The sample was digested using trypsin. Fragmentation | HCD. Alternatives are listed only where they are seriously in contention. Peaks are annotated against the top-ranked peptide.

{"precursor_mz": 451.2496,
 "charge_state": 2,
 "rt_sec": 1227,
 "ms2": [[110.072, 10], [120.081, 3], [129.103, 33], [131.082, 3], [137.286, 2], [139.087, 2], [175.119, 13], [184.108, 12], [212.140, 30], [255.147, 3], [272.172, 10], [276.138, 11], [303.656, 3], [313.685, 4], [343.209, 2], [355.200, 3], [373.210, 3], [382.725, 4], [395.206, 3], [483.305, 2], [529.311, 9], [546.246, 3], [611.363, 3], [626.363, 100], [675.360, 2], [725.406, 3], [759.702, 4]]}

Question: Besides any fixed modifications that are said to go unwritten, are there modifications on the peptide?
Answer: Yes. The peptide carries the following: oxidation on M1.

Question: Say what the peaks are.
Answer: 175.119 is y1 +R | 272.172 is y2 +P | 343.209 is y3 +A | 529.311 is y5 +SV | 626.363 is y6 +P | 313.685 is y6(2+) | 276.138 is b2 +M[Oxidation]K | 255.147 is y2-17 | 212.140 is b2-64 | 355.200 is internal-PSVA

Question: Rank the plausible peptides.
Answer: M[Oxidation]KPSVAPR - confident, 99%

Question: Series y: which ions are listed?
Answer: y1, y2, y3, y5 and y6.

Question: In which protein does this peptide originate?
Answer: NADH dehydrogenase [ubiquinone] 1 alpha subcomplex assembly factor 4 (NDUFAF4, Q9P032, Homo sapiens), residues 25 to 32.